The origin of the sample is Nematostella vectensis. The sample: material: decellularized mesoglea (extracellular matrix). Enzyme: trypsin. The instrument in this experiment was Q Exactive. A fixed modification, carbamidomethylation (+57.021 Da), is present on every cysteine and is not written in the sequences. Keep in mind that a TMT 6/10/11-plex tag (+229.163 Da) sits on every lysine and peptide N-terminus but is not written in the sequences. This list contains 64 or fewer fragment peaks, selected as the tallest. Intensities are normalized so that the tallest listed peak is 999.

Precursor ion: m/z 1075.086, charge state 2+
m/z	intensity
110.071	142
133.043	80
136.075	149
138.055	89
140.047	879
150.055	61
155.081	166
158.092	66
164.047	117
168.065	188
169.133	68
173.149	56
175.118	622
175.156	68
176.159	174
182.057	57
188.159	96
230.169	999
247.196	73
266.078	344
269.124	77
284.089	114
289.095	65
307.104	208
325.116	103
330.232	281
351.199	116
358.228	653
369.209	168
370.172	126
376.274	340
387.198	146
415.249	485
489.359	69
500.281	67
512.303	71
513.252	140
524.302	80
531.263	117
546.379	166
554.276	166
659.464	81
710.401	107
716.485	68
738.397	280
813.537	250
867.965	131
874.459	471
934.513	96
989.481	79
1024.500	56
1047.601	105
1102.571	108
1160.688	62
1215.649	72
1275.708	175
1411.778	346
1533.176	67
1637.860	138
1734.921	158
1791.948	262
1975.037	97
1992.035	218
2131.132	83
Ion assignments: 175.118: y1; 387.198: y3; 500.281: y4; 874.459: y8; 989.481: y9; 1102.571: y10; 1215.649: y11; 1411.778: y13; 1637.860: y15; 1734.921: y16; 867.965: y16(2+); 1791.948: y17; 358.228: b1; 415.249: b2; 512.303: b3; 738.397: b5; 934.513: b7; 1047.601: b8; 1160.688: b9; 1275.708: b10; 1975.037: b17; 158.092: y1-17; 370.172: y3-17; 330.232: a1; 710.401: a5; 155.081: int GP; 230.169: intact tag
Candidates, best first:
1. QGPPEPVLLDSSSILPDR 0.99
Mods: only the fixed ones | Elemental formula: C92[13C]4H158N23[15N]O31 | Calculated monoisotopic mass: 2148.1629 Da | Bonds covered: 11 of 17 | Termini: one end was not made by the enzyme | Residues the ladder does not order: P4-E5, P6-V7, S11-I14, P16-D17